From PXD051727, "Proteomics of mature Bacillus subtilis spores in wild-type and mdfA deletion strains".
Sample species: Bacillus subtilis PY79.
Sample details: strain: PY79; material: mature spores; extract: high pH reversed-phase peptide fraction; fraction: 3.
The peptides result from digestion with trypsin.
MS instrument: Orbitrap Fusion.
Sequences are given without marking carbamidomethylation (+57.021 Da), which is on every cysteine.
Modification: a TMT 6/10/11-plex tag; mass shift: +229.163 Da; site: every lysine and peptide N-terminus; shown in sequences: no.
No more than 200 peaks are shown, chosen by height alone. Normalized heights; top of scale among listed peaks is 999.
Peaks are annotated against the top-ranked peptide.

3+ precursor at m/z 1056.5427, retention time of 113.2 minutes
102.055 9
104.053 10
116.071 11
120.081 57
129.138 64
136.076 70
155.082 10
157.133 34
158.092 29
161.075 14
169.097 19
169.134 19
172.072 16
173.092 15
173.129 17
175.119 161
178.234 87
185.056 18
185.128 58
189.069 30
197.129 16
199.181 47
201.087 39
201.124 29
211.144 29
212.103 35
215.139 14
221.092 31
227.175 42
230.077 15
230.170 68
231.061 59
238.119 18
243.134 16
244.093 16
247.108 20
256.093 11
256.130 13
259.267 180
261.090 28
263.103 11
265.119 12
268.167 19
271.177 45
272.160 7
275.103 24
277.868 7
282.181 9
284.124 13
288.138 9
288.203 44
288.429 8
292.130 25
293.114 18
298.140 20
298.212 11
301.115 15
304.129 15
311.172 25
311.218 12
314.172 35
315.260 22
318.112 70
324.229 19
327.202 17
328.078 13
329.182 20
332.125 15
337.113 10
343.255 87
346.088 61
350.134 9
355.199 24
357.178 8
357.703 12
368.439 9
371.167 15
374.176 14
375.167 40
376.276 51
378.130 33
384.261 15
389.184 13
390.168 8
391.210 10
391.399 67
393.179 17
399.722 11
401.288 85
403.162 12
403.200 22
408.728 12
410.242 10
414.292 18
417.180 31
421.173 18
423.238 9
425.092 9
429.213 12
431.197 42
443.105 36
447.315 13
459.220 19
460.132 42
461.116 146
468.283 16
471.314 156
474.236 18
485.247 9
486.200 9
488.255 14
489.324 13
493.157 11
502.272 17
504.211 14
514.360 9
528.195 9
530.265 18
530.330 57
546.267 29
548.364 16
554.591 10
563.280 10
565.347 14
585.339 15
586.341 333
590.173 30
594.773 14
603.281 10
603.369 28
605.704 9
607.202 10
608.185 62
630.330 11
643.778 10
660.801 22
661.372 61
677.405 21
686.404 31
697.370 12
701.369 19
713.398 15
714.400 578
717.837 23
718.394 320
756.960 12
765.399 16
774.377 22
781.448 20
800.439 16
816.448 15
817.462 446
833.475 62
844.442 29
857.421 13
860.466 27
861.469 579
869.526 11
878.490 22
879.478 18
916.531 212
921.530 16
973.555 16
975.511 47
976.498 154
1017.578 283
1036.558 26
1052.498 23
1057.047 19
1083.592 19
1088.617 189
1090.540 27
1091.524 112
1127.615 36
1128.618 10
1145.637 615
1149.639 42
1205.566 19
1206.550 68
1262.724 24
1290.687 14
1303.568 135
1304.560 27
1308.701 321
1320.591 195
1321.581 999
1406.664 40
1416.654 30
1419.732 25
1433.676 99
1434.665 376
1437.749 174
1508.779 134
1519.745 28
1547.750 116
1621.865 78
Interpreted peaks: 175.12: y1 +R, 288.20: y2 +L, 401.29: y3 +I, 530.33: y4 +E, 661.37: y5 +M, 718.39: y6 +G, 817.46: y7 +V, 916.53: y8 +V, 1017.58: y9 +T, 1088.62: y10 +A, 1145.64: y11 +G, 1308.70: y12 +Y, 1437.75: y13 +E, 1508.78: y14 +A, 1621.87: y15 +L, 343.26: b1 +L, 471.31: b2 +Q, 586.34: b3 +D, 714.40: b4 +Q, 861.47: b5 +F, 975.51: b6 +N, 1090.54: b7 +D, 1205.57: b8 +D, 1320.59: b9 +D, 1433.68: b10 +L, 158.09: y1-17, 271.18: y2-17, 384.26: y3-17, 701.37: y6-17, 800.44: y7-17, 1290.69: y12-18, 1419.73: y13-18, 697.37: b4-17, 844.44: b5-17, 1303.57: b9-17, 1416.65: b10-17, 315.26: a1, 686.40: a4, 833.48: a5, 155.08: internal AT-18, 157.13: internal LA-28, 161.08: internal GM-28, 173.09: internal AT, 173.13: internal TV-28, 185.13: internal LA, 189.07: internal GM, 199.18: internal LI-28, 201.09: internal AE, 201.12: internal TV, 215.14: internal EI-28, 221.09: internal YG, 227.18: internal LI, 230.08: internal ND, 231.06: internal DD, 243.13: internal EI, 244.09: internal QD, 261.09: internal ME, 265.12: internal EY-28, 272.16: internal ATV, 275.10: internal EY-18, 288.14: internal VGM, 292.13: internal YGA, 293.11: internal EY, 298.21: internal ILA, 314.17: internal LAE, 318.11: internal GME, 329.18: internal GATV, 332.13: internal EYG-18, 346.09: internal DDD, 350.13: internal EYG, 374.18: internal MEI, 393.18: internal YGAT, 417.18: internal VGME, 421.17: internal AEYG, 431.20: internal GMEI, 460.13: internal NDDD, 102.06: Imm-E, 104.05: Imm-M, 120.08: Imm-F, 136.08: Imm-Y, 230.17: whole tag, 129.14: reporter
Best match: LQDQFNDDDLILAEYGATVVGMEILR
Match probability: 99%
Formula: C137[13C]4H224N33[15N]O46S | Calculated mass: 3166.6059 Da | Intensity explained: 63% | Backbone bonds with an ion: 25 of 25 | Protein match: Global transcriptional regulator CodY (codY, P39779) | Measured neutral mass: 3166.606 Da